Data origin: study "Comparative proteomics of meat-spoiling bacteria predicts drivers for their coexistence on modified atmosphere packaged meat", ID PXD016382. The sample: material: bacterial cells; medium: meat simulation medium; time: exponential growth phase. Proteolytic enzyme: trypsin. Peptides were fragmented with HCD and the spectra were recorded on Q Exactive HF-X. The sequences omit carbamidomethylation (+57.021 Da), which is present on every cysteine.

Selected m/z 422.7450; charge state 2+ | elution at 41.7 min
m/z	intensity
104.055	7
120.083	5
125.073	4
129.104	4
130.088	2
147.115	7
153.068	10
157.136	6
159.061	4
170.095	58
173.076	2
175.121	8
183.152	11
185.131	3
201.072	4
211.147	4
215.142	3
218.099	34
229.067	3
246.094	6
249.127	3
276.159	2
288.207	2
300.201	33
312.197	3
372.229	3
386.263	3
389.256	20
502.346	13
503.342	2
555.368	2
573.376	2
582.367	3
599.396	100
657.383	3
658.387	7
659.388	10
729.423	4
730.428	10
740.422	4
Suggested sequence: NMPITIR
Est. probability: 0.99
Modifications: none; Formula: C36H65N11O10S; Precursor mass error: +13.9 ppm; Matched intensity: 61%; Backbone bonds with an ion: 5 of 6; Protein: Alpha-ketoacid dehydrogenase subunit beta (CKN69_11245, A0A2R8A1G3); Residues: 110-116; Taxon: Carnobacterium divergens; Neutral mass: 843.475 Da
Fragment matches:
ion	m/z
M immonium	104.055
y1	175.121
int(PI-CO)	183.152
int(PI)	211.147
int(IT)	215.142
a2	218.099
b2-NH3	229.067
b2	246.094
y2	288.207
y5(2+)	300.201
int(PIT)	312.197
y3-NH3	372.229
y3	389.256
y4	502.346
y5-NH3	582.367
y5	599.396